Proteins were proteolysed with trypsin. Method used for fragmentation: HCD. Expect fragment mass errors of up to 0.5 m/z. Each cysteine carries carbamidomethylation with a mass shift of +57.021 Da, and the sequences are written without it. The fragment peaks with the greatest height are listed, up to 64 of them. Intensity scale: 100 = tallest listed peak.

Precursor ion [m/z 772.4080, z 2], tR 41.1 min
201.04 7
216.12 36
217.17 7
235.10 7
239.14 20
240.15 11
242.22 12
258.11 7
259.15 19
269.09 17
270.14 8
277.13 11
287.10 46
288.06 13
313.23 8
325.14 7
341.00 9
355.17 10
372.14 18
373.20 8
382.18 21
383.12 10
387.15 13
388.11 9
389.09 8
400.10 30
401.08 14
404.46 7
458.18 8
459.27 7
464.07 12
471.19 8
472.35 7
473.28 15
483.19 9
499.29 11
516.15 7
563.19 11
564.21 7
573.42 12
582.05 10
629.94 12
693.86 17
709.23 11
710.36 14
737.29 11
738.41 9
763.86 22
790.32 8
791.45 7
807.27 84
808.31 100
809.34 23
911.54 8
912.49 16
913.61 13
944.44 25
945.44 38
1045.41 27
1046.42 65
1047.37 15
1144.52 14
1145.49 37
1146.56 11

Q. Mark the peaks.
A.
- 807.27: y7
- 287.10: b4
- 216.12: b3
- 400.10: b5
- 1045.41: y9
- 944.44: y8
- 382.18: b5-H2O
- 259.15: a4
- 372.14: a5
- 269.09: b4-H2O
- 710.36: y6
- 1144.52: y10
- 563.19: y5
- 499.29: b6
- 737.29: b8
- 790.32: y7-NH3
- 471.19: a6
- 404.46: y7(2+)

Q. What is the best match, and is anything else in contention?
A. {"SAGALVTHPFGSIMR": 0.99}

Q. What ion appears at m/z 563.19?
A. That's y5 at m/z 563.19, in other words the last 5 residues (GSIMR), charge 1+.

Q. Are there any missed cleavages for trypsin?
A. None were missed.

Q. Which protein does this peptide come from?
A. Putative carbonic anhydrase YtiB (ytiB, O34872), residues 63 to 77.

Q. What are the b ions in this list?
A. b3, b4, b5, b6 and b8.